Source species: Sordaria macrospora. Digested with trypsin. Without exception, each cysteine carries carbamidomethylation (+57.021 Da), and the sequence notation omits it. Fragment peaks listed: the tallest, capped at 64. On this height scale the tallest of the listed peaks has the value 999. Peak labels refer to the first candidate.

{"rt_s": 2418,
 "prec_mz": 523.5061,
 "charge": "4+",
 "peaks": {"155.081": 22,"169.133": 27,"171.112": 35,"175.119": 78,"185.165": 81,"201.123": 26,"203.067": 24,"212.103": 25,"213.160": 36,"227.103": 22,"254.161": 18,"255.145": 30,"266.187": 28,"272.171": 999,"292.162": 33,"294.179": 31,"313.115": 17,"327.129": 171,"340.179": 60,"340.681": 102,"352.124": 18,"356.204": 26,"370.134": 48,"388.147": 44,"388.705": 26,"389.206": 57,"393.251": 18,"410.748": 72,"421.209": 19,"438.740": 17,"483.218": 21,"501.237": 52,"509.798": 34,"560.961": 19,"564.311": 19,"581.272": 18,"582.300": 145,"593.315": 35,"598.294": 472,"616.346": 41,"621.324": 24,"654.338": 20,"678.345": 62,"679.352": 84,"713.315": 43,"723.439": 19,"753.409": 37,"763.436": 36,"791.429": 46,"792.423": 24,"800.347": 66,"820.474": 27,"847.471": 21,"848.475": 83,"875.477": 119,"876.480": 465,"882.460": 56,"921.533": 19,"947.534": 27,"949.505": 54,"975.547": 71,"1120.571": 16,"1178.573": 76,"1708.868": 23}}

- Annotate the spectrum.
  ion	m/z
y1	175.12
y2	272.17
y4	501.24
y5	598.29
y6	713.32
y7	800.35
b2	292.16
b3	421.21
b5	621.32
b6	678.35
b7	791.43
b12	1178.57
y2-H2O	254.16
y2-NH3	255.15
y5-NH3	581.27
a7	763.44
LG internal	171.11
SL internal	201.12
SD internal	203.07
PN internal	212.10
DPN internal	327.13

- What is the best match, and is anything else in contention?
  YKESLGLGGGTDLSDPNDPR
Conf.: very strong, 99%

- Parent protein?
  Rho GDP-dissociation inhibitor (SMACR_04679, A0A8S8ZS16), residues 42 to 61.

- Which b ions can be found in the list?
  b2, b3, b5, b6, b7 and b12.

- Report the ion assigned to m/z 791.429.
  You are looking at b7 at m/z 791.429, which corresponds to the first 7 residues (YKESLGL), charge 1+.